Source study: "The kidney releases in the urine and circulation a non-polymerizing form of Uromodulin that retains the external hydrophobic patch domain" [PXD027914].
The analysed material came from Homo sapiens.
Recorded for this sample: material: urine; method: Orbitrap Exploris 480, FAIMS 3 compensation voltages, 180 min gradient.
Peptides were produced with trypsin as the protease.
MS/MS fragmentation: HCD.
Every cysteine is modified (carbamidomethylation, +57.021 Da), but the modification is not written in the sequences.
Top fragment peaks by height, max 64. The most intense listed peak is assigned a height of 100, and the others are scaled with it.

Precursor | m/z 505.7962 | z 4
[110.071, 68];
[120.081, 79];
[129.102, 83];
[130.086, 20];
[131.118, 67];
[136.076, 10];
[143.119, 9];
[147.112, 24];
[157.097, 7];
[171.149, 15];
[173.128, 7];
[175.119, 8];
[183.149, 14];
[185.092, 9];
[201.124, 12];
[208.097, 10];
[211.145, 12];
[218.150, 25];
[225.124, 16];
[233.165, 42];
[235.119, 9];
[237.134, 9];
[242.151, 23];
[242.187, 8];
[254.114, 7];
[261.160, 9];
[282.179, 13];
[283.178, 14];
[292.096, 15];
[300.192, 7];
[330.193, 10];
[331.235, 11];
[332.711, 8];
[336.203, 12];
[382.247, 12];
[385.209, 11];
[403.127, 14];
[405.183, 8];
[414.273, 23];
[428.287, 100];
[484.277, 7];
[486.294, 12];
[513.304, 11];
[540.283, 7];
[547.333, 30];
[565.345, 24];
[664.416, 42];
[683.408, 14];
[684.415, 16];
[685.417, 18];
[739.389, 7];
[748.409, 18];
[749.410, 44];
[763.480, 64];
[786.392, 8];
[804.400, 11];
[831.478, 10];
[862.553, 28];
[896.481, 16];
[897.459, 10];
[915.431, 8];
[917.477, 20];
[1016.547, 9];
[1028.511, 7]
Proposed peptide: LQGSM(ox)LKPSSLVVVHPLAK
Reliability: 90%
Next best: LQGSMLKP(ox)SSLVVVHPLAK, 5%
Chemical formula: C91H158N24O25S | Mass error: +0.3 ppm | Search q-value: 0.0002 | Species: Homo sapiens
Peaks accounted for for the first candidate: 110.071 (immonium H), 129.102 (y1-H2O), 130.086 (y1-NH3), 147.112 (y1), 201.124 (y2-NH3), 218.150 (y2), 225.124 (b2-NH3), 242.151 (b2), 283.178 (y5++), 292.096 (int(GSM(ox))), 300.192 (int(SLV)), 331.235 (y3), 332.711 (y6++), 336.203 (int(VVH)), 382.247 (y7++), 385.209 (int(PSSL)), 405.183 (int(GSM(ox)L)), 428.287 (y4), 484.277 (int(PSSLV)), 565.345 (y5), 664.416 (y6), 763.480 (y7), 862.553 (y8), 1028.511 (b10-NH3)